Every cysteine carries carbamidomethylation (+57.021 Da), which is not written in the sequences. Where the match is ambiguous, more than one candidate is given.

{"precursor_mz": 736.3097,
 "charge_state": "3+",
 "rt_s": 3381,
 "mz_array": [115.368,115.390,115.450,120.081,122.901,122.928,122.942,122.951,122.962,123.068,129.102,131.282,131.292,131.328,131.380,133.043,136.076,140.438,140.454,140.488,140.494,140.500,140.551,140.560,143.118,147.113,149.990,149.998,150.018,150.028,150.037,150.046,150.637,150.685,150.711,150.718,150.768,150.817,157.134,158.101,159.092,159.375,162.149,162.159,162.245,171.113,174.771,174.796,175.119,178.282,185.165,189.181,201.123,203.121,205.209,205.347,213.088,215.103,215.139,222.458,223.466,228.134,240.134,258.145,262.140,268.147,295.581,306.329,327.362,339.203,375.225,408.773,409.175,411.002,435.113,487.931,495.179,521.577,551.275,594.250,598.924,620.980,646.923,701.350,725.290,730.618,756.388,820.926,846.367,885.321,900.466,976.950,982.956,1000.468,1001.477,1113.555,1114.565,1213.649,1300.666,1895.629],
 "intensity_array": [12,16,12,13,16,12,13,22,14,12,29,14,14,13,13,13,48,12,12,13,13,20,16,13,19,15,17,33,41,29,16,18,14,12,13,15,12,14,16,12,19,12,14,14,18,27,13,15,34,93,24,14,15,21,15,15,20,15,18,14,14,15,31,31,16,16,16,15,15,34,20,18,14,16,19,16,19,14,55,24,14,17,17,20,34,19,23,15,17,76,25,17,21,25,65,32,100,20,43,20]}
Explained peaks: 133.043 (imm(C(cam))) | 159.092 (imm(W)) | 175.119 (y1) | 495.179 (y3) | 551.275 (b4) | 594.250 (y4) | 725.290 (y5) | 885.321 (y6)
Suggested sequence: HQWVPDETESICMVCCR
Estimated confidence: highly likely, 90%
Other candidates: none in contention
Explained intensity: 13% | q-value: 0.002 | Protein: Zinc finger FYVE domain-containing protein 26 (ZFYVE26, Q68DK2) | Position in protein: 1807-1823 | Protein's organism: Homo sapiens | Measured neutral mass: 2205.907 Da

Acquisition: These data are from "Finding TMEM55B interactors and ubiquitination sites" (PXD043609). The sample material stems from Homo sapiens. Sample conditions: strain: U2OS; material: cells; genotype: overexpression of TMEM55B-GFP; extract: GFP immunoprecipitation, gel bands. The protease used was trypsin. Instrument = Orbitrap Fusion Lumos; fragmentation = HCD.